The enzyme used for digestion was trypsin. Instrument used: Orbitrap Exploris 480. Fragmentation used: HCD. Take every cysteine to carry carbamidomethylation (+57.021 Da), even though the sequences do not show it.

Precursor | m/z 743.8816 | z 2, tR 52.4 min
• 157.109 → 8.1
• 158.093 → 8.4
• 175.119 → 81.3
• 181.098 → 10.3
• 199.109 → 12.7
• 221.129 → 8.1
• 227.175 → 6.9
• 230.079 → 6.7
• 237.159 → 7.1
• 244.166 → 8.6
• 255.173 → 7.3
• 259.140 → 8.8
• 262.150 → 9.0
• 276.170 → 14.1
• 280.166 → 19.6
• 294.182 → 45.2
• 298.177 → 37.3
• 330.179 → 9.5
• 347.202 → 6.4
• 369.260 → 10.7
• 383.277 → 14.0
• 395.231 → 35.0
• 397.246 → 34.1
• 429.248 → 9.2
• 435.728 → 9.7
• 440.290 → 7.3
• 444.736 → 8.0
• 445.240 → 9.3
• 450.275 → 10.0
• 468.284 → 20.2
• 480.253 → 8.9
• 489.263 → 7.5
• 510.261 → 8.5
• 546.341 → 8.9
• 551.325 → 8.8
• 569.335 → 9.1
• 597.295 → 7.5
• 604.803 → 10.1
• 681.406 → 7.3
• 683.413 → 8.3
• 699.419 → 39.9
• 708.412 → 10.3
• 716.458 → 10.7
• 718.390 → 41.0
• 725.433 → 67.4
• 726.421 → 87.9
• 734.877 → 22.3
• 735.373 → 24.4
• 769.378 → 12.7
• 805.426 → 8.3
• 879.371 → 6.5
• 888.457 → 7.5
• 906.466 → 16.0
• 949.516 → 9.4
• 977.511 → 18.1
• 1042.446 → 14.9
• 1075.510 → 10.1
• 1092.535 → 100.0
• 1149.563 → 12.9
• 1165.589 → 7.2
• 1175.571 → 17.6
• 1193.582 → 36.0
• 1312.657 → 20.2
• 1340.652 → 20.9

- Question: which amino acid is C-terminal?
  K, lysine.

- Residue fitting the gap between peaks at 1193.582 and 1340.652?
  The gap is 147.070, which matches phenylalanine (F), residue mass 147.068.

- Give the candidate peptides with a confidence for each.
  1) RIIYGDSTADTFK	firm

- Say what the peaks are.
  1092.535	b10
294.182	y2
718.390	b6
1193.582	b11
395.231	y3
735.373	prec-NH3 2+
734.877	prec-H2O 2+
1340.652	b12
1312.657	y12-H2O
977.511	b9
1175.571	b11-H2O
906.466	b8
276.170	y2-H2O
383.277	b3
769.378	y7
1075.510	b10-NH3
949.516	a9
480.253	b9-H2O 2+
546.341	b4
510.261	y4
805.426	b7
444.736	b8-H2O 2+
597.295	b11 2+
489.263	b9 2+
888.457	b8-H2O
1165.589	a11
227.175	int. II